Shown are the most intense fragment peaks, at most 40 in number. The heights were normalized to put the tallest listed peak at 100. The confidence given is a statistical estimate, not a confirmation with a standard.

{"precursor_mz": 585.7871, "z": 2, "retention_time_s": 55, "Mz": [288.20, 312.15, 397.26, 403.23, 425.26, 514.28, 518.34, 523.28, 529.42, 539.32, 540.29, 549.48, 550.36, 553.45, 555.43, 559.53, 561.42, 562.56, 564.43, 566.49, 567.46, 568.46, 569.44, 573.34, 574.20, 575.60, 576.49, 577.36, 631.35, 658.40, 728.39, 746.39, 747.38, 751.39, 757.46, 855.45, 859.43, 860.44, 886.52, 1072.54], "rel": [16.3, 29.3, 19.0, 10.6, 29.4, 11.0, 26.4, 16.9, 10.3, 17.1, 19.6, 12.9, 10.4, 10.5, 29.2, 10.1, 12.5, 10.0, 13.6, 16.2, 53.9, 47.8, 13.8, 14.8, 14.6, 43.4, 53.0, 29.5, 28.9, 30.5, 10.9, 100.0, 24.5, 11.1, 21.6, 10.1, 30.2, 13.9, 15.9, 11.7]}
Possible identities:
1) (+26)-NGNIDLDDLR - 0.80
2) none of these - 0.20
Measured neutral mass: 1169.560 Da
Labelled peaks: 746.39: y6; 576.49: p-H2O²⁺; 859.43: y7; 425.26: b4; 312.15: b3; 631.35: y5; 518.34: y4; 747.38: y6 isotope; 540.29: b5; 397.26: a4; 523.28: b5-NH3; 288.20: y2; 860.44: y7 isotope; 751.39: b7-NH3; 728.39: y6-H2O; 403.23: y3; 855.45: a8

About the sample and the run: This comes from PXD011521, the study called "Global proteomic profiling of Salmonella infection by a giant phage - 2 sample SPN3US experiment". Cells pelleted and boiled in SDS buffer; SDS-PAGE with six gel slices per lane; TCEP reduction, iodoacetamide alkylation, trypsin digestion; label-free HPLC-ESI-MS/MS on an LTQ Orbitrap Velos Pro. The peptides come from proteins digested with trypsin. Instrument | LTQ Orbitrap Velos. MS2 resolution: low (0.5 m/z tolerance).